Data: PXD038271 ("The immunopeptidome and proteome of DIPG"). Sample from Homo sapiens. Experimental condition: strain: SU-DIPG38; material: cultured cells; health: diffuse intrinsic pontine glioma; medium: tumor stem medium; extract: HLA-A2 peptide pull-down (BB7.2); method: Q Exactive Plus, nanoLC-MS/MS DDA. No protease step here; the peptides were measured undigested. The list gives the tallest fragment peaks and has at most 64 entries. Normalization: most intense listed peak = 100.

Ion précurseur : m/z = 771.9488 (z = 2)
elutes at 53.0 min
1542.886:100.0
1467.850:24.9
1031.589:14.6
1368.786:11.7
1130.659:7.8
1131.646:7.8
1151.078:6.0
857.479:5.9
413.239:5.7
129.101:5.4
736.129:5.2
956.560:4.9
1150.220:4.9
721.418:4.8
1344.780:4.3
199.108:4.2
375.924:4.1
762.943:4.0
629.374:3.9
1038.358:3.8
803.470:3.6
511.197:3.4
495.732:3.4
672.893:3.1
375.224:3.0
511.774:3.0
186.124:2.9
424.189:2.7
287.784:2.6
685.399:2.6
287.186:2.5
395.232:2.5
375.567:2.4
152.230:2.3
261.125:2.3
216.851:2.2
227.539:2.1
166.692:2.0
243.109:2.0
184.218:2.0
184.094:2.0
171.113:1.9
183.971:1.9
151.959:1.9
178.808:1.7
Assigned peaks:
ion	m/z
y8	803.47
y10 +EV	1031.59
y11 +V	1130.66
y13 +TL	1344.78
y13++	672.89
y14++ +P	721.42
b2 +TP	199.11
b4 +TL	413.24
b13	1368.79
b14 +V	1467.85
b4-H2O	395.23
a2	171.11
prec-H2O++	762.94
prec	1542.89
Possible peptides:
  TPTLVEVSRSLGKVG: high, 99%
Elemental formula: C67H119N19O22; Calculated monoisotopic mass: 1541.8777 Da; Explained intensity: 65%; Cleavages seen: 7 of 14; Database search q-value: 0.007; Protein match: Albumin (ALB, P02769); Location: 443-457; Neutral mass: 1541.883 Da; Residues the ladder does not order: T3-L4, E6-V7, S8-K13